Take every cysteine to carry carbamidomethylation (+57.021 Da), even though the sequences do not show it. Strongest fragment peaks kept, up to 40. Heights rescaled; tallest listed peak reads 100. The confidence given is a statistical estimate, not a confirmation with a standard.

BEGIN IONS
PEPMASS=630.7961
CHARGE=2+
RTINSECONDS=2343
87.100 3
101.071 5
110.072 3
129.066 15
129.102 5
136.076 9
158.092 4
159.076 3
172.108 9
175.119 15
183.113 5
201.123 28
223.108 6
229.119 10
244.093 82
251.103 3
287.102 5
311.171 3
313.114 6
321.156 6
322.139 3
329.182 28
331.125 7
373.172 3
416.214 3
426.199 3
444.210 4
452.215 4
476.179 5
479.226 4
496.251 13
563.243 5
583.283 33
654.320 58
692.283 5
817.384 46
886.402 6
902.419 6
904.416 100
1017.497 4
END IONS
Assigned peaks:
175.119 → y1+ +R
496.251 → y4+ +GTY
583.283 → y5+ +S
654.320 → y6+ +A
817.384 → y7+ +Y
904.416 → y8+ +S
1017.497 → y9+ +I
129.066 → b2+ +AG
244.093 → b3+ +D
444.210 → b5+ +IS
158.092 → y1-NH3+
321.156 → y2-NH3+
479.226 → y4-NH3+
886.402 → y8-H2O+
426.199 → b5-H2O+
101.071 → a2+
416.214 → a5+
159.076 → int. AS
183.113 → int. IS-H2O
201.123 → int. IS
223.108 → int. SY-CO
229.119 → int. DI
251.103 → int. SY
322.139 → int. SYA
373.172 → int. GDIS
136.076 → imm(Y)
Peptide: AGDISYASGTYR
Match confidence: high, 99%
Modifications: none; Chemical formula: C54H81N15O20; Calculated mass: 1259.5782 Da; Precursor mass error: -0.5 ppm; Matched intensity: 84%; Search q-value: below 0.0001; Source protein: Arsenite methyltransferase (zgc:153372, A0A8C4E4D1); Residues whose order the peaks leave open: A1-G2, G9-Y11

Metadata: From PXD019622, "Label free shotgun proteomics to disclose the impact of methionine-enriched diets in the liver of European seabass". Sample origin: Dicentrarchus labrax. Recorded for this sample: material: liver; time: 85 days of feeding. enzyme=trypsin. Which instrument? Q Exactive.